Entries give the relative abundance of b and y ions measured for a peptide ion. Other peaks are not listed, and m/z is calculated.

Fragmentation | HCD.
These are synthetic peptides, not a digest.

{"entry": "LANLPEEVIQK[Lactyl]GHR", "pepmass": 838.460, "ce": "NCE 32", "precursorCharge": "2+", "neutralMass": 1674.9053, "mz_values": [1264.664, 299.171, 632.836, 185.128, 175.119, 810.458, 697.374, 369.199, 1038.569, 569.315, 412.255, 909.526, 1167.612, 689.378, 312.178, 746.399, 584.309, 1377.749, 519.788, 1491.791, 509.308, 767.393, 781.918, 638.351, 866.462, 1107.604, 1562.828], "intensity_values": [999, 859, 274, 197, 149, 138, 126, 122, 114, 114, 84, 83, 82, 70, 45, 31, 29, 25, 22, 18, 11, 10, 10, 6, 4, 3, 1], "ann": ["y10", "b3", "y10(2+)", "b2", "y1", "y6", "y5", "y3", "y8", "y4", "b4", "y7", "y9", "y11(2+)", "y2", "y12(2+)", "y9(2+)", "y11", "y8(2+)", "y12", "b5", "b7", "y13(2+)", "b6", "b8", "b10", "y13"]}

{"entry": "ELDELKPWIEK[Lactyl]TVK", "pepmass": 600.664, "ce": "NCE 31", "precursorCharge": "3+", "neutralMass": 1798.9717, "mz_values": [1072.604, 600.853, 676.388, 779.430, 536.805, 147.113, 789.472, 243.134, 547.345, 358.161, 975.551, 246.181, 657.395, 347.229, 395.239, 487.203, 721.916, 488.279, 338.697, 1200.699, 727.382, 825.435, 562.803, 364.695, 835.972, 506.261, 1124.599], "intensity_values": [999, 617, 599, 479, 435, 420, 301, 272, 235, 179, 142, 139, 106, 84, 78, 60, 60, 56, 29, 26, 23, 20, 18, 13, 7, 4, 3], "ann": ["y8", "y9(2+)", "y5", "y12(2+)", "y8(2+)", "y1", "y6", "b2", "y4", "b3", "y7", "y2", "y10(2+)", "y3", "y6(2+)", "b4", "y11(2+)", "y7(2+)", "y5(2+)", "y9", "b11(2+)", "b7", "b9(2+)", "b6(2+)", "y13(2+)", "b8(2+)", "b9"]}

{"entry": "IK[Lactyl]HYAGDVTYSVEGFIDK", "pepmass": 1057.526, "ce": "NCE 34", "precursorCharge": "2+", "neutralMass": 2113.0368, "mz_values": [451.266, 1057.520, 1057.531, 262.140, 579.314, 314.207, 708.356, 1500.722, 1429.685, 147.113, 685.367, 894.457, 375.224, 900.926, 1158.568, 1663.785, 857.415, 1257.636, 614.330, 956.484, 522.292, 807.425, 1800.844, 742.388, 1372.663], "intensity_values": [999, 641, 641, 517, 481, 349, 322, 304, 261, 247, 245, 229, 227, 220, 208, 206, 189, 166, 165, 143, 115, 99, 84, 75, 75], "ann": ["b3", "y9", "b9", "y2", "y5", "b2", "y6", "y14", "y13", "y1", "b5", "y8", "y3", "y16(2+)", "y10", "y15", "b7", "y11", "b4", "b8", "y4", "y7", "y16", "b6", "y12"]}

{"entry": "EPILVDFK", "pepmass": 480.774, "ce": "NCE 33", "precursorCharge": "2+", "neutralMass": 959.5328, "mz_values": [294.181, 409.208, 147.113, 621.361, 508.277, 734.445, 416.252, 227.103, 340.187, 831.497], "intensity_values": [999, 273, 271, 250, 211, 105, 9, 6, 4, 3], "ann": ["y2", "y3", "y1", "y5", "y4", "y6", "y7(2+)", "b2", "b3", "y7"]}